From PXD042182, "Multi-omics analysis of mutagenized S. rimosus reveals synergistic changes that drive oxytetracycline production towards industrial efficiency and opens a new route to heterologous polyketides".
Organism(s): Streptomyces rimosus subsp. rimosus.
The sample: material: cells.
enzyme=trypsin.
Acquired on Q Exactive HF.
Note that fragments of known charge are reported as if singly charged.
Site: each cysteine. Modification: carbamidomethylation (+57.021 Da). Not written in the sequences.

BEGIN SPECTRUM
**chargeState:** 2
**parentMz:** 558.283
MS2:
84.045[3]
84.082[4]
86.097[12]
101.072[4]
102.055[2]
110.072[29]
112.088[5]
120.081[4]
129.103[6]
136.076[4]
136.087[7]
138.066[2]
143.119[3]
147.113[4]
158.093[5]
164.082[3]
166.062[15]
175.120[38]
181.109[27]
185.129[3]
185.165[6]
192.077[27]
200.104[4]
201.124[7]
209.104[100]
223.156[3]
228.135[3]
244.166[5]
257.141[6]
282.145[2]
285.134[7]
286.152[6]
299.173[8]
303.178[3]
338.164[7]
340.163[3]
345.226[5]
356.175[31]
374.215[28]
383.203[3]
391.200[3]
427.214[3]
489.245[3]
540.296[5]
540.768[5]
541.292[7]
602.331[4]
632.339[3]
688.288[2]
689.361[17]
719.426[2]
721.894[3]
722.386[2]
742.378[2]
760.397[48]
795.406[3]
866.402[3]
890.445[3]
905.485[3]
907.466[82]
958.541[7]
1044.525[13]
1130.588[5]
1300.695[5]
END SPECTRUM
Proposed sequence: AHFASLDAQR
Conf.: 99%
PTMs: none
Elemental formula: C48H74N16O15
Theoretical neutral mass: 1114.5520 Da
Explained intensity: 74%
From protein: DUF349 domain-containing protein (SRIMR7_34255, A0ABY3ZBG8)
Residues: 186-195
Taxon: Streptomyces rimosus
Precursor neutral mass: 1114.551 Da
Order not fixed by the main ion series: none
Explained peaks: 175.120: y1 | 303.178: y2 | 374.215: y3 | 489.245: y4 | 602.331: y5 | 689.361: y6 | 760.397: y7 | 907.466: y8 | 1044.525: y9 | 209.104: b2 | 356.175: b3 | 427.214: b4 | 158.093: y1-NH3 | 286.152: y2-NH3 | 742.378: y7-H2O | 890.445: y8-NH3 | 338.164: b3-H2O | 181.109: a2 | 200.104: internal-AQ | 201.124: internal-SL | 257.141: internal-HF-CO | 285.134: internal-HF | 84.045: imm(Q-NH3) | 86.097: imm(L/I) | 101.072: imm(Q) | 110.072: imm(H) | 112.088: imm(R-NH3) | 120.081: imm(F)